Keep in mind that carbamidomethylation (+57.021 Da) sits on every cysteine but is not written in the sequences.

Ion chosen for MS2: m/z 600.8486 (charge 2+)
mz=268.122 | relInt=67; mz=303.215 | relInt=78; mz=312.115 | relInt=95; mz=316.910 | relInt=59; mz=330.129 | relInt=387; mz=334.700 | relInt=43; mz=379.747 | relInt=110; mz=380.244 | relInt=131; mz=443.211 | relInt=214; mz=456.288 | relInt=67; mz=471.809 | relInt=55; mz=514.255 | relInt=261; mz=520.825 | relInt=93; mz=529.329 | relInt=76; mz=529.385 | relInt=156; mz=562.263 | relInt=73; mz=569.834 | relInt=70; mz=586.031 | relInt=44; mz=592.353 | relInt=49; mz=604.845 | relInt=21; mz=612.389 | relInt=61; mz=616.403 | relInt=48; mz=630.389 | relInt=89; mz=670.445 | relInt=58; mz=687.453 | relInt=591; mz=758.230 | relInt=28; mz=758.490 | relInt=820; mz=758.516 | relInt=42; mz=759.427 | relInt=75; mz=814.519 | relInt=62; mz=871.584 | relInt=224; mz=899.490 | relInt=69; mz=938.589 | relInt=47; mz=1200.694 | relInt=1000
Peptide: (+42.01)-TDALAASLLRK
Probability correct: 0.99
Formula: C52H93N15O17
Monoisotopic mass: 1199.6874 Da
Explained intensity: 77%
Backbone bonds with an ion: 8 of 10
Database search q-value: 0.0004
Order not shown by the fragments: R10-K11
Peak labels:
mz=268.122 | relInt=67 | id=unassigned; mz=303.215 | relInt=78 | id=y2; mz=312.115 | relInt=95 | id=b3-H2O; mz=316.910 | relInt=59 | id=unassigned; mz=330.129 | relInt=387 | id=b3; mz=334.700 | relInt=43 | id=unassigned; mz=379.747 | relInt=110 | id=y7²⁺; mz=380.244 | relInt=131 | id=unassigned; mz=443.211 | relInt=214 | id=b4; mz=456.288 | relInt=67 | id=unassigned; mz=471.809 | relInt=55 | id=y9²⁺; mz=514.255 | relInt=261 | id=b5; mz=520.825 | relInt=93 | id=unassigned; mz=529.329 | relInt=76 | id=y10²⁺; mz=529.385 | relInt=156 | id=y4; mz=562.263 | relInt=73 | id=unassigned; mz=569.834 | relInt=70 | id=unassigned; mz=586.031 | relInt=44 | id=unassigned; mz=592.353 | relInt=49 | id=unassigned; mz=604.845 | relInt=21 | id=unassigned; mz=612.389 | relInt=61 | id=unassigned; mz=616.403 | relInt=48 | id=y5; mz=630.389 | relInt=89 | id=unassigned; mz=670.445 | relInt=58 | id=unassigned; mz=687.453 | relInt=591 | id=y6; mz=758.230 | relInt=28 | id=unassigned; mz=758.490 | relInt=820 | id=y7; mz=758.516 | relInt=42 | id=unassigned; mz=759.427 | relInt=75 | id=unassigned; mz=814.519 | relInt=62 | id=unassigned; mz=871.584 | relInt=224 | id=y8; mz=899.490 | relInt=69 | id=unassigned; mz=938.589 | relInt=47 | id=unassigned; mz=1200.694 | relInt=1000 | id=precursor

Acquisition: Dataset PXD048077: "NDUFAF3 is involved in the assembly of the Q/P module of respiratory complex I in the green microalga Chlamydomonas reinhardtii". Sample source (organism): Chlamydomonas reinhardtii. Sample conditions: material: purified mitochondria; extract: immunoprecipitation eluate. The proteins were cleaved with trypsin. The experiment used Q Exactive as its mass spectrometer.